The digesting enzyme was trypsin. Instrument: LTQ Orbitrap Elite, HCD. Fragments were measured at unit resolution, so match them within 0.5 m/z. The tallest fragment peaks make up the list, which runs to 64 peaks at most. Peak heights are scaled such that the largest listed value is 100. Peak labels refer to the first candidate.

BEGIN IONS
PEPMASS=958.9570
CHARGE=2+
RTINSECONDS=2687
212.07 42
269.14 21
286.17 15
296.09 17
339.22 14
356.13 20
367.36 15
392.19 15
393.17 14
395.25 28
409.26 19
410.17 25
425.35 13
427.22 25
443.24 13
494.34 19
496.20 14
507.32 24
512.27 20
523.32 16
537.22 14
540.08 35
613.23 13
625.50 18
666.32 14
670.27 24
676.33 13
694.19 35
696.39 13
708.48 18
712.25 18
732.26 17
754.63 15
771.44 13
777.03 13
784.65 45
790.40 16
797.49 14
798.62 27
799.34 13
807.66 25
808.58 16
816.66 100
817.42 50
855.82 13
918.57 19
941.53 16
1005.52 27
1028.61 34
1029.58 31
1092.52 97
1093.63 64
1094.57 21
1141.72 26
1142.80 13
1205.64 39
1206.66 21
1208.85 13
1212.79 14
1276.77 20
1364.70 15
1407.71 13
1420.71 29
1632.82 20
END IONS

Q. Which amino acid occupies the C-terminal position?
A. K, that is, lysine.

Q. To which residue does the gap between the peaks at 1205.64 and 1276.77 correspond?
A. Subtraction gives 71.13, which matches the residue mass of alanine (A) (71.04).

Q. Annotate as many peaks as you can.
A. 507.32 is y(4); 670.27 is y(5) +Y; 918.57 is y(7) +TF; 1005.52 is y(8) +S; 1092.52 is y(9) +S; 1205.64 is y(10) +I; 1276.77 is y(11) +A; 1420.71 is y(13) +GS; 816.66 is y(15)++ +PN; 286.17 is b(3) +DGL; 712.25 is b(8); 799.34 is y(6)-H2O; 537.22 is b(6)-NH3; 613.23 is a(7); 797.49 is a(9); 1093.63 is y(9) iso1; 1206.66 is y(10) iso1

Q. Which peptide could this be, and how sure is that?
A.
#1 DGLPNGSAISSTFYNM[Oxidation]VK, probability 0.99